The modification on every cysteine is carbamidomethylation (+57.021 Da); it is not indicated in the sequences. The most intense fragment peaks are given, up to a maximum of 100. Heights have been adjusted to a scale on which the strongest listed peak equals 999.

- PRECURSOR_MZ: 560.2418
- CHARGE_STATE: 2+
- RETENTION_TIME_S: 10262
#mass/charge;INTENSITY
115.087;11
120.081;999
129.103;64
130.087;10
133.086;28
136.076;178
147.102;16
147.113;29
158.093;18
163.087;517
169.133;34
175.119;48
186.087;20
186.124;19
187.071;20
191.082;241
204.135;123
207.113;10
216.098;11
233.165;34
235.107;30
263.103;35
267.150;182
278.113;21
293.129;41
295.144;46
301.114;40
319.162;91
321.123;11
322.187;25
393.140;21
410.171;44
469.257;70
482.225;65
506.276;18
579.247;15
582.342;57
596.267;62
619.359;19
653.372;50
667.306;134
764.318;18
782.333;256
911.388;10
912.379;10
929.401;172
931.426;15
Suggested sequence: [+43.0058]-FFDANYDGK (99%)
Mods: carbamylation on the N-terminus
Molecular formula: C51H66N12O17
Precursor mass error: +1.9 ppm
Matched intensity: 81%
Backbone bonds with an ion: 8 of 8
Precursor neutral mass: 1118.469 Da
What each peak is:
- imm F, 120.081
- y(1)-18, 129.103
- y(1)-17, 130.087
- imm Y, 136.076
- y(1), 147.113
- int AN-28, 158.093
- a(1), 163.087
- int AN, 186.087
- y(2)-18, 186.124
- int DA, 187.071
- b(1), 191.082
- y(2), 204.135
- int FD-28, 235.107
- int FD, 263.103
- int NY, 278.113
- int DAN, 301.114
- y(3), 319.162
- int NYD, 393.140
- y(4), 482.225
- y(5)-17, 579.247
- y(5), 596.267
- y(6), 667.306
- y(7)-18, 764.318
- y(7), 782.333
- y(8)-18, 911.388
- y(8)-17, 912.379
- y(8), 929.401

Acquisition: The sample was prepared from Homo sapiens. Conditions of this sample: strain: HEK293T; material: cells; method: Q Exactive, data-dependent MS/MS. Protease used: trypsin. Fragmentation mode: HCD.